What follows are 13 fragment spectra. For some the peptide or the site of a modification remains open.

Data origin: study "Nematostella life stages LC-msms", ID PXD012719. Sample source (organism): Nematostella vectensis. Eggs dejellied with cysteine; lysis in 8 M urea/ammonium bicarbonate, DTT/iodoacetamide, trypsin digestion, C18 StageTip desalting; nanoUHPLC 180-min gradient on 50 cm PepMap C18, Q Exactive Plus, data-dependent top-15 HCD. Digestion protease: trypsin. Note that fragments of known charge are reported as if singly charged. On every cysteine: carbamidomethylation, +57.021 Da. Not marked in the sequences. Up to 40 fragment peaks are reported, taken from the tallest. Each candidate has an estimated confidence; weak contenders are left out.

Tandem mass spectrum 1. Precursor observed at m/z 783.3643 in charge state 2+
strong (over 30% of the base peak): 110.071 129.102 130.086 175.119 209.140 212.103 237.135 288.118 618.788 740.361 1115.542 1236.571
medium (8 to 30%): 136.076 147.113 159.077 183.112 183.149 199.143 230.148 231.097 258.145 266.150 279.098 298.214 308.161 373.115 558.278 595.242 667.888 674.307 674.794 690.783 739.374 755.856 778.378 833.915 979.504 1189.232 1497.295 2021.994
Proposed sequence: no reliable match
Precursor neutral mass: 1564.714 Da

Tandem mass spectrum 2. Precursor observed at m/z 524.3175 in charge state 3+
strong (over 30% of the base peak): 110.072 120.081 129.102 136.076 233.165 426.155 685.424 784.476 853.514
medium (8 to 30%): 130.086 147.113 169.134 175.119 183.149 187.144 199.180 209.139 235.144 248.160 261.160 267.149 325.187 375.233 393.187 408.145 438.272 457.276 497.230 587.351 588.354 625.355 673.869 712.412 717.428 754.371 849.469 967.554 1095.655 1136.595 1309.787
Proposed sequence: none found
Precursor neutral mass: 1569.931 Da

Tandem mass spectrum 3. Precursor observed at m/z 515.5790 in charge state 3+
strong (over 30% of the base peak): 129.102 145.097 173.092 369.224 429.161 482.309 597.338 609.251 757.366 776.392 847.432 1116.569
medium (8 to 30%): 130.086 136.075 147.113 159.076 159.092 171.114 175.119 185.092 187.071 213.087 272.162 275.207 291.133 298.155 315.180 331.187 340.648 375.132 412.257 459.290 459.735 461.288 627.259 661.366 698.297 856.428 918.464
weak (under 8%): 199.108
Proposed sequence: not identified
Precursor neutral mass: 1543.715 Da

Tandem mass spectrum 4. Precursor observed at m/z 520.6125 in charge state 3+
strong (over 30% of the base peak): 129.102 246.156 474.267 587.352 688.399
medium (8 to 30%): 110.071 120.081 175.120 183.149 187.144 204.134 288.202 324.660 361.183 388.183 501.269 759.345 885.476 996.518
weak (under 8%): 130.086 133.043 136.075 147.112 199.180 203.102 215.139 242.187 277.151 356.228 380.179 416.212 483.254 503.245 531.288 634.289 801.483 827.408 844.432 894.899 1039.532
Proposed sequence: KKDFSFYLVAEGR
Assignment confidence: 0.60
Runners-up: none of these - 0.40
Precursor neutral mass: 1558.816 Da
Matched peaks: 120.081: imm F, 129.102: b2^2+, 136.075: imm Y, 175.120: y1, 361.183: y3, 531.288: y5

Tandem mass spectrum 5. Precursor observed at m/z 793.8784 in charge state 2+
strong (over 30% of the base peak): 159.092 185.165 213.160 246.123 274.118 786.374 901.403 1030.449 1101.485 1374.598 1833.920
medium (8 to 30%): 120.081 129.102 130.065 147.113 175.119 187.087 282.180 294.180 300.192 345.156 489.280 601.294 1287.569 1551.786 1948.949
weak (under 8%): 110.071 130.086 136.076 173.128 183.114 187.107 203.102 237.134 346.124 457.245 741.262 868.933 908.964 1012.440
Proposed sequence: unidentified
Precursor neutral mass: 1585.742 Da

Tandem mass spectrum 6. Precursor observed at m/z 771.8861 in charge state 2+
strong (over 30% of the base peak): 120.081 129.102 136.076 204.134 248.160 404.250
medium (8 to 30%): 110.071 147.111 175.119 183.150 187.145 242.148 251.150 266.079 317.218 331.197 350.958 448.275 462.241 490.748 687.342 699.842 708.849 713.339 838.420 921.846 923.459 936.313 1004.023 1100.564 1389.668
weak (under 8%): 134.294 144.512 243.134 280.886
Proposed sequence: no confident match
Precursor neutral mass: 1541.758 Da

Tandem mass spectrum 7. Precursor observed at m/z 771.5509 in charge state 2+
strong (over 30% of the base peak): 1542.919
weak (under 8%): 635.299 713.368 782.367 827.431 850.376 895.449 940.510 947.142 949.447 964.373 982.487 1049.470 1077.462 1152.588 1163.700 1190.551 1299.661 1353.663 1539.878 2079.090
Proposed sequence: no confident match
Precursor neutral mass: 1541.087 Da

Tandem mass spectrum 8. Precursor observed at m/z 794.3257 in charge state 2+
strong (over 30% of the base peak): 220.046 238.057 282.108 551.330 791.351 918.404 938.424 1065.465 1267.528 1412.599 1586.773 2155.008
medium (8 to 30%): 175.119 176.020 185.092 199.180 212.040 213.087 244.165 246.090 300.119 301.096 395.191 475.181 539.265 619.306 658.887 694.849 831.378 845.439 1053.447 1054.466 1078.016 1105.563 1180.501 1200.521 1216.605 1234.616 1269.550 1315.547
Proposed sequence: none found
Precursor neutral mass: 1586.637 Da

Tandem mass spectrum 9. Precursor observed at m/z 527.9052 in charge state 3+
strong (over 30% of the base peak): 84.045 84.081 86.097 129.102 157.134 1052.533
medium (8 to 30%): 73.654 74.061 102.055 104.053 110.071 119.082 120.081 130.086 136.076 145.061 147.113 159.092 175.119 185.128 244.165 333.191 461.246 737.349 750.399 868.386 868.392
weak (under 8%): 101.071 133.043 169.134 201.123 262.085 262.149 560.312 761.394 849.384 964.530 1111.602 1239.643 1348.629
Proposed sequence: no reliable match
Precursor neutral mass: 1580.694 Da

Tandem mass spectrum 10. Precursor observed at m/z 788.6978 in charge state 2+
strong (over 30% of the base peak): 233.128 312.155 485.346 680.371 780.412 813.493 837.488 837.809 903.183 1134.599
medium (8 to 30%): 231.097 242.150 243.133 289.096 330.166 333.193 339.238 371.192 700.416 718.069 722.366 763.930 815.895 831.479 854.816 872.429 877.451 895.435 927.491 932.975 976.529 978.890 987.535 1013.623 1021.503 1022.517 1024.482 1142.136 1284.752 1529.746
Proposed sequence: not identified
Precursor neutral mass: 1575.381 Da

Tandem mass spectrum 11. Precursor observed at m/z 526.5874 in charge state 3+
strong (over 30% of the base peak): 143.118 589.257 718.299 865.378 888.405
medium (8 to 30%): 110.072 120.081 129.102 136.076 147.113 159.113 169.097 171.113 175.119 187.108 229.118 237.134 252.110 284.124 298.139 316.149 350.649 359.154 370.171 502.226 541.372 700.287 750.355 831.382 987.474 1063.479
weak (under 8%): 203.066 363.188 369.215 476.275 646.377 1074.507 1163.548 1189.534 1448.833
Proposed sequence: IEIQAMDSSVDNQK
Assignment confidence: 0.25
Runners-up: none of these - 0.75
Precursor neutral mass: 1576.740 Da
Matched peaks: 129.102: y1-18, 147.113: y1, 888.405: b8, 1074.507: b10, 1189.534: b11

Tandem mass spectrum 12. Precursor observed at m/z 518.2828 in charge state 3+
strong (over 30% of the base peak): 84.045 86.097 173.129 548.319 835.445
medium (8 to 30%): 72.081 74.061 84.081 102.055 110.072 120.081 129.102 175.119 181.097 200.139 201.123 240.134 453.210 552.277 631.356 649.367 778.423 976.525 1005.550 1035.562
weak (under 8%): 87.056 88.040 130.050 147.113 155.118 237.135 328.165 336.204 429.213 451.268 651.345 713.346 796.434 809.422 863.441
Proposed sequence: unassigned
Precursor neutral mass: 1551.827 Da

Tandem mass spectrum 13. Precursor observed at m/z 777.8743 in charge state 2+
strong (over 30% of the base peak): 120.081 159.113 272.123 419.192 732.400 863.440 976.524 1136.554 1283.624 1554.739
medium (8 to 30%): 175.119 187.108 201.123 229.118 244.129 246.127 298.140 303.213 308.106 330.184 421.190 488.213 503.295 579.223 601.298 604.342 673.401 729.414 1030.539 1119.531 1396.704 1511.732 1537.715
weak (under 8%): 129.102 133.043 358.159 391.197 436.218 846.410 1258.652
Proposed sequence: unassigned
Precursor neutral mass: 1553.734 Da